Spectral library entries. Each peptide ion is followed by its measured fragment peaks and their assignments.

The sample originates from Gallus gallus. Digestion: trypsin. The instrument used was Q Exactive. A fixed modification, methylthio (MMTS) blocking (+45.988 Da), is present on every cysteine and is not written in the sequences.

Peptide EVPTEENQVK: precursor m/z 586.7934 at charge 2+
BEGIN PEAKS
472.738   100.0 [y8^2+]
201.124   77.8 [a2]
847.415   62.4 [y7]
944.469   45.3 [y8]
746.368   36.9 [y6]
171.114   24.4 [PT-CO internal]
183.114   23.5
199.109   18.5 [PT internal]
147.113   16.9 [y1]
129.098   15.4
617.325   14.1 [y5]
488.283   11.0 [y4]
699.294   10.9 [PTEENQ internal]
857.391   10.1
229.117   9.5 [b2]
175.119   9.2
130.085   8.6 [y1-NH3]
463.731   7.9 [y8-H2O^2+]
310.146   7.6
102.055   7.1 [a1]
211.107   6.7 [b2-H2O]
246.180   6.7 [y2]
829.401   6.6 [y7-H2O]
457.193   6.2 [PTEE internal]
798.363   6.1
181.096   5.7 [PT-H2O internal]
328.159   5.4
682.269   5.3
927.448   5.1 [y8-NH3]
728.357   5.0 [y6-H2O]
359.235   4.5
571.243   4.3
374.240   4.1 [y3]
110.072   3.9
244.134   3.9
116.071   3.8
357.211   3.7 [y3-NH3]
372.155   3.7 [ENQ internal]
578.800   3.7
138.087   3.3
602.240   3.0
569.308   2.9
501.192   2.8 [EENQ internal]
185.124   2.7
226.102   2.7
781.338   2.6 [b7-H2O]
326.143   2.6
158.092   2.4
136.076   2.4
217.093   2.1
231.096   2.1 [TE internal]
173.129   2.0
213.106   1.9
143.089   1.8
126.084   1.5
END PEAKS
Reliability: 99%

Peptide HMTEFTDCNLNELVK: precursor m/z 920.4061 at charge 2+
BEGIN PEAKS
269.107   100.0 [b2]
110.072   85.4 [Imm-H]
193.109   81.7
718.396   46.5
1571.712   37.4 [y13]
129.099   32.0
147.113   27.0 [y1]
320.124   26.0
241.112   25.4 [a2]
120.081   24.1 [Imm-F]
244.114   19.8
911.400   18.7 [prec-H2O^2+]
1177.554   17.0
1125.375   16.1 [b9]
1194.543   15.6 [y10]
741.278   15.0 [b12^2+]
1481.546   14.7 [b12]
263.101   14.6
246.182   14.1 [y2]
130.087   13.8 [y1-NH3]
308.117   13.5
391.197   12.8
862.341   12.8 [b7]
646.288   12.7
1238.457   11.7 [b10]
602.352   11.6 [y5]
1341.603   11.5 [y11]
978.469   11.4 [y8]
425.222   11.0
1702.711   10.8
136.076   10.4
294.181   10.4
1419.659   10.4
359.262   10.0 [y3]
226.112   9.8
1290.615   9.6
370.154   9.4 [b3]
325.181   9.3
272.136   9.1
847.440   9.1
357.176   8.8 [LNE internal]
499.195   8.7 [b4]
1063.516   8.6
1470.645   8.6 [y12]
373.188   8.6
175.117   8.6
1090.610   8.4
138.067   8.0
1093.487   7.9 [y9]
1437.742   7.8
732.266   7.7 [b12-H2O^2+]
1553.677   7.7 [y13-H2O]
315.159   7.4
185.132   6.2
213.105   6.1
829.438   5.9
104.033   5.8
401.169   5.4
233.120   5.2
311.150   5.1
481.189   5.1 [b4-H2O]
1352.490   5.1 [b11]
488.308   4.9 [y4]
216.093   4.7
END PEAKS
Reliability: 99%